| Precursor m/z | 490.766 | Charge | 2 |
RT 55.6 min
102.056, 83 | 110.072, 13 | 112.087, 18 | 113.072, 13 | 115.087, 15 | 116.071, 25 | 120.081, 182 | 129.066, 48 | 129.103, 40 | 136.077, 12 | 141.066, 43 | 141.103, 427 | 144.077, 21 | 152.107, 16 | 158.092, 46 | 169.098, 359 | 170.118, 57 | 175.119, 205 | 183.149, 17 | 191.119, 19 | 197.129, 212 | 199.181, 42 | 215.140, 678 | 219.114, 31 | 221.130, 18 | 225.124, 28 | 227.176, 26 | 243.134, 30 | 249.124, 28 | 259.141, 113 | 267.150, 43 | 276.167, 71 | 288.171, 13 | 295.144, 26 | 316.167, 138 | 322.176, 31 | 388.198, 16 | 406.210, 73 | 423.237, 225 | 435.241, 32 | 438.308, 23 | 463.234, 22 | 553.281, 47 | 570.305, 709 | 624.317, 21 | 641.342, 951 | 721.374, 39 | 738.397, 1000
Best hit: ELPAFFTR
Posterior probability: 0.99
Other candidates: none close
Mods: none | Molecular formula: C47H69N11O12 | Calculated mass: 979.5127 Da | Bonds covered: 6 of 7 | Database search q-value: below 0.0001 | From protein: Pseudouridine-5'-phosphate glycosidase (yeiN, A0A0B7GQT0) | Protein positions: 189-196 | Precursor neutral mass: 979.517 Da | Order taken from the database: E1-L2
Peak assignments:
a1: 102.06
immonium R-NH3: 112.09
immonium F: 120.08
int(PA-CO): 141.10
y1-NH3: 158.09
int(PA): 169.10
y1: 175.12
int(AF-CO): 191.12
a2: 215.14
int(AF): 219.11
int(FT-CO): 221.13
b2-H2O: 225.12
b2: 243.13
int(FT): 249.12
y2-NH3: 259.14
int(FF-CO): 267.15
y2: 276.17
int(FF): 295.14
int(PAF): 316.17
b3-H2O: 322.18
y3-NH3: 406.21
y3: 423.24
int(PAFF): 463.23
y4-NH3: 553.28
y4: 570.31
y5-NH3: 624.32
y5: 641.34
y6-NH3: 721.37
y6: 738.40

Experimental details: Protease used: trypsin. The measurements were made on Q Exactive.